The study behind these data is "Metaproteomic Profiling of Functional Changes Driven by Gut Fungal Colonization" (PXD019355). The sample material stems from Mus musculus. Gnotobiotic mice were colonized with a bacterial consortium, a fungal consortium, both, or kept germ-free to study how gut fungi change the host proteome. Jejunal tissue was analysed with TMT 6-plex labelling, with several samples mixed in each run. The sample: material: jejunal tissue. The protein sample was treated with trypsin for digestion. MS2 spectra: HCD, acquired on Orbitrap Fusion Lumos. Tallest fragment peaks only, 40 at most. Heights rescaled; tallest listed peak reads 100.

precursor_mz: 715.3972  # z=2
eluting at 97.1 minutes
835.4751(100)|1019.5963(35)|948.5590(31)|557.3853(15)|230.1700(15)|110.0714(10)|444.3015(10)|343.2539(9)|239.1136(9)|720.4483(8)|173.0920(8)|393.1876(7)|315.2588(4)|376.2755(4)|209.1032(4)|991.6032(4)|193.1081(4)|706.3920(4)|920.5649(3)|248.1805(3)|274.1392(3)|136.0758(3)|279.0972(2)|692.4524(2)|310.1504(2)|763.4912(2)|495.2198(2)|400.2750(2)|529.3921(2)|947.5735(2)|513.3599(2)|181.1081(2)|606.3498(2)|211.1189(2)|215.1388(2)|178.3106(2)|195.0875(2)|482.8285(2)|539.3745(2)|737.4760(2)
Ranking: {"[+229.1629]-LTLYDIAHTPG": 0.99}
Modified residues: a TMT 6/10/11-plex tag on the N-terminus
Molecular formula: C63[13C]4H105N14[15N]O19
Precursor error: -1.2 ppm
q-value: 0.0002
Protein match: Malate dehydrogenase, mitochondrial (Mdh2, P08249)
Organism: Mus musculus
Measured neutral mass: 1428.780 Da
Termini: one end was not made by the enzyme
Order taken from the database: P10-G11
Ions assigned: 110.0714: H immonium, 136.0758: Y immonium, 173.0920: y2, 181.1081: AH-CO internal, 209.1032: AH internal, 211.1189: HT-CO internal, 215.1388: TL internal, 230.1700: whole tag, 239.1136: HT internal, 274.1392: y3, 279.0972: YD internal, 310.1504: AHT internal, 315.2588: a1, 343.2539: b1, 393.1876: y4-H2O, 444.3015: b2, 529.3921: a3, 539.3745: b3-H2O, 557.3853: b3, 692.4524: a4, 706.3920: p-H2O 2+, 720.4483: b4, 835.4751: b5, 920.5649: a6, 948.5590: b6, 991.6032: a7, 1019.5963: b7